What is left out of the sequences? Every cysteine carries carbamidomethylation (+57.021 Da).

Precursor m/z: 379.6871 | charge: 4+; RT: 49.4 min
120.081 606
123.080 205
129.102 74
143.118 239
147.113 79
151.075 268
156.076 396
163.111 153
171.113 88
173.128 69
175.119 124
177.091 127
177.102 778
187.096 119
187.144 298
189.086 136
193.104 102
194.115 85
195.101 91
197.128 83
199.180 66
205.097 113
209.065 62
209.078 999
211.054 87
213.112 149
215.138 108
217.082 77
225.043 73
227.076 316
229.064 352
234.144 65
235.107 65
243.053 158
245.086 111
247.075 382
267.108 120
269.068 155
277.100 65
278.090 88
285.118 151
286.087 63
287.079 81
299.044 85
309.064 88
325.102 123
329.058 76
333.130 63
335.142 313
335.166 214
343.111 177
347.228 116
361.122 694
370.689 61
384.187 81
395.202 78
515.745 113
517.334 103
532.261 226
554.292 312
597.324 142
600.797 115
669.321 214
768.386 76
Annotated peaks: 120.081 = immonium F, 532.261 = y(4), 669.321 = y(5), 335.166 = y(5)++, 175.119 = y(1), 600.797 = y(10)++, 515.745 = y(8)++, 395.202 = y(3), 768.386 = y(6)
First choice: VSEGIDFVHHYGR (99%)
Chemical formula: C68H98N20O20
Calculated monoisotopic mass: 1514.7266 Da
Error: -4.8 ppm
Protein: General transcription and DNA repair factor IIH helicase subunit XPD (ERCC2, P18074)
Position in protein: 604-616
Measured neutral mass: 1514.719 Da
Order not shown by the fragments: V1-E3, G4-I5, D6-F7, Y11-G12

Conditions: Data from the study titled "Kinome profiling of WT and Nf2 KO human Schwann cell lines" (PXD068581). The sample under study is from Homo sapiens. Experimental condition: strain: hTERT ipn02.3 2lambda Schwann cell line; material: cultured Schwann cells; genotype: NF2 knockout; clone: NF2 knockout clone 3; medium: DMEM with 10% fetal bovine serum; extract: multiplexed kinase inhibitor bead (MIB) enrichment. Digestion protease: trypsin. MS2 spectra: HCD, acquired on Q Exactive HF.